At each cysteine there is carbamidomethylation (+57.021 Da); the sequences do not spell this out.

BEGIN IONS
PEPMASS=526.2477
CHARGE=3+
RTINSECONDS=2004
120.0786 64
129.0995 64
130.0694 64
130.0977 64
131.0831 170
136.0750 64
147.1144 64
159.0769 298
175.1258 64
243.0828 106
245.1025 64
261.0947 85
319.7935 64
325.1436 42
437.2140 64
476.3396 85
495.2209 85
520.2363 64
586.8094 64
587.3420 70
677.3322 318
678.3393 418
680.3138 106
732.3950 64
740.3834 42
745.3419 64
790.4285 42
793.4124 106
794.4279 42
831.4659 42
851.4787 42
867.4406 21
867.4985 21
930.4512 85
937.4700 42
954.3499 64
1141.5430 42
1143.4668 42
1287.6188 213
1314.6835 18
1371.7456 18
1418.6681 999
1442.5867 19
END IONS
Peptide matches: {"SAMDELHIFGEAEK": "99%"}
Calculated mass: 1575.7239 Da
Precursor error: -1.7 ppm
Bonds covered: 8 of 13
Protein: HECT-type E3 ubiquitin transferase (CEY00_Acc23875, A0A2R6Q0N3)
Order not shown by the fragments: E5-L6, F9-E13
Matched peaks:
147.11,y1+
680.31,y6+
793.41,y7+
930.45,y8+
586.81,y10++
1287.62,y11+
1418.67,y12+
745.34,y13++
159.08,b2+
130.07,y2-NH3++
131.08,a2+
520.24,precursor-H2O+++
495.22,int DELH
120.08,imm(F)

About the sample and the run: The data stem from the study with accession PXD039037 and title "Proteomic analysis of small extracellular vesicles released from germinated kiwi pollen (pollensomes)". Organism(s): Actinidia chinensis. EVs pelleted by ultracentrifugation (100000 g) from germination medium, lysed in RIPA, S-trap trypsin digestion, RP-HPLC (C18 microflow) on TripleTOF 6600+, data-dependent acquisition (Top 30). Recorded for this sample: material: extracellular vesicles from pollen; treatment: germinated pollen; medium: germination medium (10% sucrose, boric acid, calcium nitrate). Enzyme used for proteolysis: trypsin. Tandem mass spectra were obtained on TripleTOF 6600.